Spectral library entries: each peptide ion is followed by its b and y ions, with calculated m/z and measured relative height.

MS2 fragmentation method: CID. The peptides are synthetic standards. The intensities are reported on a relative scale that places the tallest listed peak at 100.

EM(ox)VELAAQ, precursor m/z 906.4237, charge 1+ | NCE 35
277.0853/2 = b2
376.1537/3 = b3
402.2347/4 = y4
505.1963/5 = b4
531.2773/5 = y5
618.2803/17 = b5
630.3457/4 = y6
689.3174/57 = b6
760.3546/100 = b7

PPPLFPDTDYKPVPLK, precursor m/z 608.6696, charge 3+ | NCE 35
195.1128/1 = b2
292.1656/4 = b3
357.2496/10 = y3
405.2496/2 = b4
422.7682/35 = y7(2+)
480.2816/2 = y8(2+)
530.8055/49 = y9(2+)
552.3181/11 = b5
553.3708/32 = y5
636.8453/11 = y11(2+)
681.4658/4 = y6
684.8453/2 = b12(2+)
710.3796/25 = y12(2+)
734.3796/6 = b13(2+)
764.3978/21 = b7
766.9216/7 = y13(2+)
782.9059/1 = b14(2+)
815.4480/100 = y14(2+)
839.4480/16 = b15(2+)
844.5291/4 = y7
863.9744/26 = y15(2+)
865.4454/2 = b8
959.5560/1 = y8
980.4724/17 = b9
1143.5356/4 = b10
1272.6835/6 = y11

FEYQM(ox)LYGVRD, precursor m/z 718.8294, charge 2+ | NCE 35
277.1183/28 = b2
290.1459/53 = y2
305.1532/1 = y5(2+)
361.6952/2 = y6(2+)
389.2143/14 = y3
440.1816/10 = b3
446.2358/100 = y4
499.2422/5 = y8(2+)
568.2402/11 = b4
580.7739/93 = y9(2+)
609.2991/73 = y5
645.2952/79 = y10(2+)
652.3106/78 = b10(2+)
722.3832/6 = y6
828.3597/26 = b6
869.4186/41 = y7
991.4230/55 = b7
997.4772/29 = y8
1048.4445/23 = b8
1147.5128/73 = b9
1160.5405/48 = y9
1289.5830/50 = y10

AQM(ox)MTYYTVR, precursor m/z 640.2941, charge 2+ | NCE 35
200.1030/13 = b2
274.1874/5 = y2
347.1384/13 = b3
375.2350/25 = y3
401.7083/3 = y6(2+)
478.1789/8 = b4
538.2984/36 = y4
540.7463/50 = y8(2+)
579.2265/10 = b5
604.7756/8 = y9(2+)
701.3617/30 = y5
742.2899/14 = b6
802.4094/41 = y6
905.3532/12 = b7
933.4499/35 = y7
1006.4009/4 = b8
1080.4852/100 = y8
1105.4692/6 = b9

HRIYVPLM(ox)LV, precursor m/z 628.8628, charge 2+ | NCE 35
231.1703/2 = y2
294.1673/3 = b2
378.2057/5 = y3
383.7216/2 = b6(2+)
407.2514/2 = b3
440.2636/6 = b7(2+)
513.7813/85 = b8(2+)
570.3147/72 = b4
588.3425/79 = y5
669.3831/100 = b5
687.4109/10 = y6
766.4359/1 = b6
879.5200/10 = b7
963.5583/2 = y8
1026.5553/7 = b8